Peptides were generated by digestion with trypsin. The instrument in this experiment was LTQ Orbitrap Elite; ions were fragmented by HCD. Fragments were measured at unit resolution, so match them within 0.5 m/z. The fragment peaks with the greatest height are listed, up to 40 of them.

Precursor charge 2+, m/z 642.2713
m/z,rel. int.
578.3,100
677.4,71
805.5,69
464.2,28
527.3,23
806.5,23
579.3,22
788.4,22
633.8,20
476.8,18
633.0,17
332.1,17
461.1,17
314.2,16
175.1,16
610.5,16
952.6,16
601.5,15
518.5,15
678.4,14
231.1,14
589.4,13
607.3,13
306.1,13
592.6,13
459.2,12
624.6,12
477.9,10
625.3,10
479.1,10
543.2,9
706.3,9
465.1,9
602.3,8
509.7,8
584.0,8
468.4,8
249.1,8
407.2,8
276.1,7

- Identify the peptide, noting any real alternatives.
    DDTM(ox)QVNGTMR: very strong, 99%

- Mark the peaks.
  m/z 175.1: y_1 +R
m/z 306.1: y_2 +M
m/z 407.2: y_3 +T
m/z 464.2: y_4 +G
m/z 578.3: y_5 +N
m/z 677.4: y_6 +V
m/z 805.5: y_7 +Q
m/z 952.6: y_8 +M(ox)
m/z 476.8: y_8^2+
m/z 527.3: y_9^2+ +T
m/z 231.1: b_2 +DD
m/z 332.1: b_3 +T
m/z 607.3: b_5 +M(ox)Q
m/z 706.3: b_6 +V
m/z 788.4: y_7-17
m/z 314.2: b_3-18
m/z 461.1: b_4-18
m/z 465.1: y_4 M+1
m/z 579.3: y_5 M+1
m/z 678.4: y_6 M+1
m/z 806.5: y_7 M+1

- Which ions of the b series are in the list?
  b2, b3, b5 and b6.

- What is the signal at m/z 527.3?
  The m/z 527.3 peak is y_9^2+, meaning the last 9 residues (TMQVNGTMR), charge 2+.

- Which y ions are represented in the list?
  y1, y2, y3, y4, y5, y6, y7, y8 and y9.